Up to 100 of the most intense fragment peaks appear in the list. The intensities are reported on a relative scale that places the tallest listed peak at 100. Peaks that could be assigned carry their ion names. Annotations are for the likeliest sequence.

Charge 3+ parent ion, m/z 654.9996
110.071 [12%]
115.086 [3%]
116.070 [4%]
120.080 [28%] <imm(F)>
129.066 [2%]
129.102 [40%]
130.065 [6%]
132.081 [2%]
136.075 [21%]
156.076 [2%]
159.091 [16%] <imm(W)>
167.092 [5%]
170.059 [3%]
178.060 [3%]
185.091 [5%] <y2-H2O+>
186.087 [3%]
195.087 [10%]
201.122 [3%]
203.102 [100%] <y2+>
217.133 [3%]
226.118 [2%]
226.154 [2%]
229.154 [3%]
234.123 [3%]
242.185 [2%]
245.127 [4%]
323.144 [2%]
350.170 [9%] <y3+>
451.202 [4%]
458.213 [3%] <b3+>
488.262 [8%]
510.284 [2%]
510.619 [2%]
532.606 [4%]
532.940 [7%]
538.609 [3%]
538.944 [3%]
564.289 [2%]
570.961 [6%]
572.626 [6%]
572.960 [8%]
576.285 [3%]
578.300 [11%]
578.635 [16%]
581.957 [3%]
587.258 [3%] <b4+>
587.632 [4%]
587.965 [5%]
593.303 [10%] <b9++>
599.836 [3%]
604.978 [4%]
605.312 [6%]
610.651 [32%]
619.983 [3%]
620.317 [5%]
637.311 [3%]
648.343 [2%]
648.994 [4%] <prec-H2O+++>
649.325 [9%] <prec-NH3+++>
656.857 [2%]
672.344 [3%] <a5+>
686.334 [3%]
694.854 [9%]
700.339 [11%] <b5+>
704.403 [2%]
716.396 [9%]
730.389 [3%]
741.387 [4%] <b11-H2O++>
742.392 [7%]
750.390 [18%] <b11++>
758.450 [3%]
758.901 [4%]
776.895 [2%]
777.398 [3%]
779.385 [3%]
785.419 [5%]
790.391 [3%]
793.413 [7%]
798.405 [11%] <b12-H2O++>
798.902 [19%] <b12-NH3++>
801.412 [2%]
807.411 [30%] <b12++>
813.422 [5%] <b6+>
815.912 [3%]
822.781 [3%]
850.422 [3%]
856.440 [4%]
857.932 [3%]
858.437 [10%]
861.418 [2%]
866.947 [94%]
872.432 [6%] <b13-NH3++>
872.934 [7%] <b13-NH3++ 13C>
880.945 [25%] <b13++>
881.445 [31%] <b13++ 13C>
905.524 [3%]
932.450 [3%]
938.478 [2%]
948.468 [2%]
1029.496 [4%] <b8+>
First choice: WDRELISERWKNFPS
Certainty: very high
Modified residues: none
Molecular formula: C90H131N25O25
Monoisotopic mass: 1961.9748 Da
Backbone bonds with an ion: 9 of 14
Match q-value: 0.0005
Protein match: Hemopexin (HPX, P02790)
Location: 81-95
Observed mass: 1961.977 Da
Residues the ladder does not order: W1-R3, S7-E8, W10-K11, P14-S15

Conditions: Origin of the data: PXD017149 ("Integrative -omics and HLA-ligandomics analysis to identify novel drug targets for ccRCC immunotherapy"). The analysed material came from Homo sapiens. Recorded for this sample: material: tumor tissue; clinical group: clear cell renal cell carcinoma; extract: HLA class II peptides (Tü39 and L243 immunoprecipitation). The peptides were not produced by a protease digestion step. Setup: LTQ Orbitrap, HCD.